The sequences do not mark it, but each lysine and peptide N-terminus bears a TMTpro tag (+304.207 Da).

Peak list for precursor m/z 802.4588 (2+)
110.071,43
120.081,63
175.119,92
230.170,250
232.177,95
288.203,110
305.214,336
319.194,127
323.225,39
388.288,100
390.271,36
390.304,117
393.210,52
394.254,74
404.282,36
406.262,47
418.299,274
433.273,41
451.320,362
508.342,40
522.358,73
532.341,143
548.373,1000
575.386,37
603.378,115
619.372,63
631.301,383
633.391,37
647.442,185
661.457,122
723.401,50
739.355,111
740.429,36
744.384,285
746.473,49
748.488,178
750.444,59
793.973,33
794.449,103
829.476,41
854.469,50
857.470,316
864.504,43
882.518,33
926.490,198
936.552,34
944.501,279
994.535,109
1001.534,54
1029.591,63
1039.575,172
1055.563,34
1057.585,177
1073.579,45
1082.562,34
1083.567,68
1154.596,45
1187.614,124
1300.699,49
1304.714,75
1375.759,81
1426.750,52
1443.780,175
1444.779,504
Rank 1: INAFNW[Dioxidation]AK
Est. probability: 0.90
Close rivals: none close
Modified residues: dioxidation on W6
Formula: C62[13C]14H116N14[15N]4O19
Calculated mass: 1602.9015 Da
Bond coverage: 7 of 7
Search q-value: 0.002
Source protein: FERM, ARHGEF and pleckstrin domain-containing protein 1 (Farp1, F8VPU2)
Position in protein: 258-265
Protein's organism: Mus musculus
Observed mass: 1602.903 Da
Order not shown by the fragments: none
Annotation: 451.32 (y1); 522.36 (y2); 740.43 (y3); 854.47 (y4); 1001.53 (y5); 418.30 (b1); 532.34 (b2); 603.38 (b3); 750.44 (b4); 1082.56 (b6); 723.40 (y3-NH3); 390.30 (a1); 575.39 (a3); 120.08 (imm(F)); 305.21 (tag ion)

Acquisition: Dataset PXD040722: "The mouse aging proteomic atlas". The sample material stems from Mus musculus. Proteomic atlas of aging across eight mouse tissues (aorta, brain, heart, kidney, liver, lung, gastrocnemius muscle, abdominal skin) from male mice aged 6, 15, 24 and 30 months, with 4 biological replicates per age. Whole-tissue lysates and, for five tissues, a low-soluble protein-enriched fraction were analysed with TMT16plex labelling, so each multiplexed run combines all ages. Sample conditions: strain: C57BL/6J; genotype: wild type; mixed in run: ages 6, 15, 24 and 30 months. Digested with trypsin. Source instrument: Orbitrap Fusion Lumos.